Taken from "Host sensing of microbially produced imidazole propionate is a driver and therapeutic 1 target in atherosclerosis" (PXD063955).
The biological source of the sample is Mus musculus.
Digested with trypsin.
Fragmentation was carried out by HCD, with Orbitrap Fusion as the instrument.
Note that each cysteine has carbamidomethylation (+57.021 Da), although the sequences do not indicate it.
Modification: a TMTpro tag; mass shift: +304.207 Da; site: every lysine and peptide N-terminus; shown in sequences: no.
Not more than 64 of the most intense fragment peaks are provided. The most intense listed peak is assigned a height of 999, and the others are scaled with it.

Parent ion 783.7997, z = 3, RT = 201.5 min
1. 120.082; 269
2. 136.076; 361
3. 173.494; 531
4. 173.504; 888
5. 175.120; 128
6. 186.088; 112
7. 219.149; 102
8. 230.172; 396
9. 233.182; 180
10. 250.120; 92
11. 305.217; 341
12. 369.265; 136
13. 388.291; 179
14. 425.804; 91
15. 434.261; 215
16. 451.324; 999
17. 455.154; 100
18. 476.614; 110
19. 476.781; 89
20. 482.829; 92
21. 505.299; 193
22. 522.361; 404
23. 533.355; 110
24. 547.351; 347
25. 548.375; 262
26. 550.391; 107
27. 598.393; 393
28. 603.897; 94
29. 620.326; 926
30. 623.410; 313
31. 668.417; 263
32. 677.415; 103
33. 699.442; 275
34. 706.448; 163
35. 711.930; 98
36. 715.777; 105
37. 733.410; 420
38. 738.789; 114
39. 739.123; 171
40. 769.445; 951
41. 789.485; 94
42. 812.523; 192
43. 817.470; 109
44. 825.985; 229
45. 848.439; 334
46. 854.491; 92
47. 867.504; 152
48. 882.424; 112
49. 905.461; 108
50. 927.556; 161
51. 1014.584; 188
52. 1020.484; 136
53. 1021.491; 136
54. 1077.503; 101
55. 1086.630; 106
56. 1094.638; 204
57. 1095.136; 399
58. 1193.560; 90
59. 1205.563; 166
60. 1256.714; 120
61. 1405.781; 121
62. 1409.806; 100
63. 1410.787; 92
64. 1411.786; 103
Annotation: y1 +K 451.324, y2 +F 598.393, y3 +T 699.442, y4 +L 812.523, y5 +D 927.556, y6 +S 1014.584, y8 +LE 1256.714, b1++ +K 369.265, b2++ +L 425.804, b3++ +N 482.829, b4++ +E 547.351, b5++ +L 603.897, b6++ +E 668.417, b7++ +S 711.930, b8++ +D 769.445, b9++ +L 825.985, b9-NH3++ 817.470, b10-H2O++ 867.504, imm. F 120.082, intact tag 305.217
Peptide: KLNELESDLTFK
Confidence in the match: 99%
Formula: C88[13C]21H180N18[15N]6O31
Precursor error: -0.0 ppm
Matched intensity: 37%
Bonds covered: 11 of 11
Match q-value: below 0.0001
From protein: Pyridoxal-dependent decarboxylase domain-containing protein 1 (Pdxdc1, Q99K01)
Residues: 551-562
Organism: Mus musculus
Precursor neutral mass: 2348.377 Da